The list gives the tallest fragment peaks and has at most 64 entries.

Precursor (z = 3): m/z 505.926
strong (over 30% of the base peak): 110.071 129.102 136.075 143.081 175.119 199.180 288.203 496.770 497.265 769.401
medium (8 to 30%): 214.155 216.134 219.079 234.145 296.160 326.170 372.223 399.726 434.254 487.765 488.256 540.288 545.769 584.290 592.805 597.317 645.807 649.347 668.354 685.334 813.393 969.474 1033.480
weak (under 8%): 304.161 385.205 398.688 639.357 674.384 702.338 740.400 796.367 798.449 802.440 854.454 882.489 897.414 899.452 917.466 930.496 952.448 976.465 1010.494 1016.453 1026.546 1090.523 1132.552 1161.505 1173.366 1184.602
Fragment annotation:
175.119	y1 +R
288.203	y2 +L
540.288	y4 +HD
639.357	y5 +V
740.400	y6 +T
854.454	y7 +N
969.474	y8 +D
1184.602	y10 +SK
592.805	y10^2
649.347	y11^2 +L
219.079	b2 +SM
952.448	y8-NH3
584.290	y10-NH3^2
110.071	Imm-H
Match: SMLSKDNTVHDLR 99%
Mods: none
Molecular formula: C62H106N20O22S
Monoisotopic mass: 1514.7511 Da
Intensity explained: 25%
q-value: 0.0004
Protein: Golgin subfamily A member 3 (GOLGA3, Q08378)
Position in protein: 525-537
Species: Homo sapiens
Stretches of unproven order: S1-M2, S4-K5, H10-D11

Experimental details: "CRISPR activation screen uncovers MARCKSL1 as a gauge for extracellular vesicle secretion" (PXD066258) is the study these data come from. Sample origin: Homo sapiens. Enzyme used for proteolysis: trypsin. These are HCD spectra.